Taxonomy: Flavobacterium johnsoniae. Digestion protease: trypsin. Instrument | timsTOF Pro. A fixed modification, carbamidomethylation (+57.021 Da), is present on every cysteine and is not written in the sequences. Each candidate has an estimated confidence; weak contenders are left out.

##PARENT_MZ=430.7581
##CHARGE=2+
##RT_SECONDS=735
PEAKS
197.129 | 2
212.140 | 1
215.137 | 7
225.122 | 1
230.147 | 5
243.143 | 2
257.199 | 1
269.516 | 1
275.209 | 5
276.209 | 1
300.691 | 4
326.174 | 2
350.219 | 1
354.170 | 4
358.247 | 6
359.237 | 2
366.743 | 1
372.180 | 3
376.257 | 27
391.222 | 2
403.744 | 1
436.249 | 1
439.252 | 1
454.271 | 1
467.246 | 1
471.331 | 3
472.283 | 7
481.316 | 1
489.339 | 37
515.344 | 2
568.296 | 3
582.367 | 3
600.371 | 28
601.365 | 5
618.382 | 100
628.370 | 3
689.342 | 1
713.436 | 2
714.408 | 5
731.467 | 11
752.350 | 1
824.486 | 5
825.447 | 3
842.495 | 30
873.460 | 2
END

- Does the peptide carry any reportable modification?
  Modifications to report: none.

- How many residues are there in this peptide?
  It contains 7 residues.

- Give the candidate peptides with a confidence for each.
  - EIEITKK [0.99]

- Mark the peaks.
    618.382 y5
  489.339 y4
  600.371 y5-H2O
  376.257 y3
  731.467 y6
  215.137 a2
  358.247 y3-H2O
  714.408 b6
  275.209 y2
  601.365 y5-NH3
  354.170 b3-H2O
  300.691 y5-H2O²⁺
  372.180 b3
  568.296 b5-H2O
  471.331 y4-H2O
  225.122 b2-H2O
  467.246 b4-H2O
  257.199 y2-H2O

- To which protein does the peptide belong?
  Protease-4 (SAMN05444388_101194, A0A1M5G010), residues 364 to 370 (other genes whose proteins hold it: 1).

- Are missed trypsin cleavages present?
  The missed-cleavage count is 1, with no cut after K6.

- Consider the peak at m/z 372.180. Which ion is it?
  The peak at m/z 372.180 belongs to b3, i.e. the first 3 residues (EIE), charge 1+.